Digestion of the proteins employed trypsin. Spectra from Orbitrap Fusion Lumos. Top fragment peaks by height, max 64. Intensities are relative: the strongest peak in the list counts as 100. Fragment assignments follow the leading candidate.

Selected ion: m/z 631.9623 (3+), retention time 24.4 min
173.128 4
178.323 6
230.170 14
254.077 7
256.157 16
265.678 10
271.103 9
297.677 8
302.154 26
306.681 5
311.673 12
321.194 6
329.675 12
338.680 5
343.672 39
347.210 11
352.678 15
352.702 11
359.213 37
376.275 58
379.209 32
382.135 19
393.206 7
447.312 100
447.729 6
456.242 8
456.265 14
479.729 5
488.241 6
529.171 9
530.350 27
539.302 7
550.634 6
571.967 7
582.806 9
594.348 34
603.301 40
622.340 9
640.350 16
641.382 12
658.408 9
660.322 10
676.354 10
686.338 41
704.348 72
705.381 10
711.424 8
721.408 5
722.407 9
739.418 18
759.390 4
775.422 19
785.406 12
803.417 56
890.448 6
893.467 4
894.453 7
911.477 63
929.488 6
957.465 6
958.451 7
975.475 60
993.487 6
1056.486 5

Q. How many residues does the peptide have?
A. It contains 12 residues.

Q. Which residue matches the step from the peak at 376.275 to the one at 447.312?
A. The residue matching the gap of 71.037 is alanine (A), residue mass 71.037.

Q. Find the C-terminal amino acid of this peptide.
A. That is lysine (K).

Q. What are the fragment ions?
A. 376.275 [y1], 447.312 [y2], 594.348 [y3], 297.677 [y3^2+], 722.407 [y4], 359.213 [b1], 456.265 [b2], 603.301 [b3], 704.348 [b4], 803.417 [b5], 890.448 [b6], 530.350 [y3-64], 265.678 [y3-64^2+], 658.408 [y4-64], 705.381 [y4-17], 993.487 [y7-98], 539.302 [b3-64], 640.350 [b4-64], 686.338 [b4-18], 739.418 [b5-64], 785.406 [b5-18], 676.354 [a4], 775.422 [a5], 230.170 [cleaved tag]

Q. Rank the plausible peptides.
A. [+229.1629]-EPM[+15.9949]TVSS[+79.9663]DQM[+15.9949]AK[+229.1629]
Match confidence: 90%
Alternative assignments: [+229.1629]-EPM[+15.9949]TVS[+79.9663]SDQM[+15.9949]AK[+229.1629] [10%]
Localization is not certain.

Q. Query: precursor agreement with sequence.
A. Compared with the calculated m/z (631.9628), the error amounts to -0.8 ppm.

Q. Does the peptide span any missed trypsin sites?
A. There are none.

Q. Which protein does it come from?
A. Carbonic anhydrase 3 (Ca3, P16015), residues 213 to 224.